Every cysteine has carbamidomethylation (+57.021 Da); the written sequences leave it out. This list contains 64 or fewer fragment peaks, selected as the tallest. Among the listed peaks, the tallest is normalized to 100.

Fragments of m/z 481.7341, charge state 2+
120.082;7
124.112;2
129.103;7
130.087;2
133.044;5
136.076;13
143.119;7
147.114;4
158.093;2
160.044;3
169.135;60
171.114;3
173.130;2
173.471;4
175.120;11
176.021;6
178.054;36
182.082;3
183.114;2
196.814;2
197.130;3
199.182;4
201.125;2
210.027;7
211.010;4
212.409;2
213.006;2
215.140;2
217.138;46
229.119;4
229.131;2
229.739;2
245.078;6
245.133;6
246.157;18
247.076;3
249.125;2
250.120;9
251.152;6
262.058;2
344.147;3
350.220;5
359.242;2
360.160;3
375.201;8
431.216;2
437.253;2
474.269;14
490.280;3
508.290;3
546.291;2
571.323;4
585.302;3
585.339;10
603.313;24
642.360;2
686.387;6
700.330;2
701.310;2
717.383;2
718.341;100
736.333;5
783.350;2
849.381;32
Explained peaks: 158.093 -> y1-NH3, 175.120 -> y1, 201.125 -> internal-EV-CO, 217.138 -> a2, 229.119 -> internal-EV, 229.131 -> y2-NH3, 245.078 -> internal-DE, 245.133 -> b2, 246.157 -> y2, 247.076 -> internal-MD, 344.147 -> internal-DEV, 360.160 -> b3, 375.201 -> y3, 474.269 -> y4, 585.302 -> y5-H2O, 603.313 -> y5, 700.330 -> y6-H2O, 701.310 -> y6-NH3, 718.341 -> y6, 849.381 -> y7
Sequence: LMDEVEAR (99%)
PTMs: none
Precursor error: -0.2 ppm
Intensity explained: 52%
Bond coverage: 7 of 7
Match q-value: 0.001
Source protein: Putative octaprenyl diphosphate synthase (IspB, Q1Q7B3)
Taxon: Kuenenia stuttgartiensis
Precursor neutral mass: 961.454 Da
Specificity: one end was not made by the enzyme
Order taken from the database: none

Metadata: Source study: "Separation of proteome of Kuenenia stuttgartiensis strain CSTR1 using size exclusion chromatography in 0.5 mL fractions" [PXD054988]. Origin (species): Candidatus Kuenenia stuttgartensis. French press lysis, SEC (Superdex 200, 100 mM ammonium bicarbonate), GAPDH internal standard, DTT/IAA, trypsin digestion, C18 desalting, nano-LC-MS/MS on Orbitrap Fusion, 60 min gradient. Enzymatic digestion was performed using trypsin. Fragmentation: HCD; instrument: Orbitrap Fusion.